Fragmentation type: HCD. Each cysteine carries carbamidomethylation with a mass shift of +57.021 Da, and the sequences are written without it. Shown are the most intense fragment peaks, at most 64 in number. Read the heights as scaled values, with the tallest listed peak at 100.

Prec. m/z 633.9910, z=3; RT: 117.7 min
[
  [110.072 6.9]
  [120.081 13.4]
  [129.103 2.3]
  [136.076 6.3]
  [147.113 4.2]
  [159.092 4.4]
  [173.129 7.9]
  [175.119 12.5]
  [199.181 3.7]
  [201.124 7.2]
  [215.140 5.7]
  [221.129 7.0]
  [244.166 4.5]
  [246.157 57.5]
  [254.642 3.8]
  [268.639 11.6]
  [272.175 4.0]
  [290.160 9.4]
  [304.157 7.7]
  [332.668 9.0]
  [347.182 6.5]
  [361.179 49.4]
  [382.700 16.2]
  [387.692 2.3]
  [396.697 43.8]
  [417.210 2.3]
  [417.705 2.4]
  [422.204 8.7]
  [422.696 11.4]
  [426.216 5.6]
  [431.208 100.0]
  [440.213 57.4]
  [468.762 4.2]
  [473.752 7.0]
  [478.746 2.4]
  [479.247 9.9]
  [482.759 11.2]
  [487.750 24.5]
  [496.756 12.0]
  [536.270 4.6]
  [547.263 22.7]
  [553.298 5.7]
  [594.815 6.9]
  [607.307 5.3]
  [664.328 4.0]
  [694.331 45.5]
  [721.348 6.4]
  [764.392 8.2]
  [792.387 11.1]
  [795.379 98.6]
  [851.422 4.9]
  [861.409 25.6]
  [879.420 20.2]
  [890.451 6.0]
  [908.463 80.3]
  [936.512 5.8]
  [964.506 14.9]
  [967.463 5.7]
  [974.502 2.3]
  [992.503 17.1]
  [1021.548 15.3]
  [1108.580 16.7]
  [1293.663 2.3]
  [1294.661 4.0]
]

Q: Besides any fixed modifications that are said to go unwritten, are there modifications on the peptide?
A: No, nothing to report.

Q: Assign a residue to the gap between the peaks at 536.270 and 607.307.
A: The residue matching the gap of 71.037 is alanine (A), residue mass 71.037.

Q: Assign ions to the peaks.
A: 175.12 y1 +R, 246.16 y2 +A, 361.18 y3 +D, 547.26 y4 +W, 694.33 y5 +F, 795.38 y6 +T, 908.46 y7 +L, 1021.55 y8 +I, 1108.58 y9 +S, 1293.66 y12 +GGA, 479.25 b4, 536.27 b5 +G, 268.64 b5 2+, 607.31 b6 +A, 304.16 b6 2+, 664.33 b7 +G, 332.67 b7 2+, 721.35 b8 +G, 792.39 b9 +A, 396.70 b9 2+, 879.42 b10 +S, 440.21 b10 2+, 992.50 b11 +I, 496.76 b11 2+, 553.30 b12 2+ +L, 890.45 y7-H2O, 387.69 b9-H2O 2+, 861.41 b10-H2O, 431.21 b10-H2O 2+, 487.75 b11-H2O 2+, 594.82 b13-H2O 2+, 764.39 a9, 851.42 a10, 964.51 a11, 173.13 internal-SI-CO, 201.12 internal-SI, 215.14 internal-LT, 110.07 imm H, 120.08 imm F, 159.09 imm W

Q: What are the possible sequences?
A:
#1 QRGHGAGGASILTFWDAR (0.98)

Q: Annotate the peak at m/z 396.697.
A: m/z 396.697 is due to b9 2+, that is, the first 9 residues (QRGHGAGGA), charge 2+.

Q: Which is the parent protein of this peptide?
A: Pancreatic alpha-amylase (AMY2A, P04746), residues 317 to 334; number of other genes with the same peptide: 4.